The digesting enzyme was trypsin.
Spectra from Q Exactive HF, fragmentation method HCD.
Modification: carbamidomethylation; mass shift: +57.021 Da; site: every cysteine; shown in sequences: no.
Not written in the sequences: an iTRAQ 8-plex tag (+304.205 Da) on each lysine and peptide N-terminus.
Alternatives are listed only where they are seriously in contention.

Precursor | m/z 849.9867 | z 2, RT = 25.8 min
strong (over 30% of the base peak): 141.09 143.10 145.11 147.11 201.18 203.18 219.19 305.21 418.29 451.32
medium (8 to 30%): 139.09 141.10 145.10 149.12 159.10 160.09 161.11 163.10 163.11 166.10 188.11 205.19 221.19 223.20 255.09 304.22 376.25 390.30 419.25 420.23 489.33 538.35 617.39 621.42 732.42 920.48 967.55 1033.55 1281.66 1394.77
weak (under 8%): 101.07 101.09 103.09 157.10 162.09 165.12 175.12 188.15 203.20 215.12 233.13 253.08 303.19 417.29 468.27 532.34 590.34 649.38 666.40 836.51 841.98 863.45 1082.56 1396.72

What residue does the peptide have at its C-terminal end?
Lysine, i.e. K.

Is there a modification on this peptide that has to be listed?
No, there is none to report.

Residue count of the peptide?
Length: 10 residues.

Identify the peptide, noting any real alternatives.
LAQDMGIQSK
P(correct): 99%

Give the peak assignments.
451.32 = y1, 538.35 = y2, 666.40 = y3, 836.51 = y5, 967.55 = y6, 1082.56 = y7, 1281.66 = y9, 418.29 = b1, 489.33 = b2, 617.39 = b3, 732.42 = b4, 863.45 = b5, 920.48 = b6, 1033.55 = b7, 649.38 = y3-NH3, 390.30 = a1, 101.07 = immonium Q, 305.21 = tag ion

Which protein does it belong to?
Penicillin-binding protein (MAE_39090, B0JQ07), residues 670 to 679.

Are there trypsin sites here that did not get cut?
No.

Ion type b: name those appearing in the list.
b1, b2, b3, b4, b5, b6 and b7.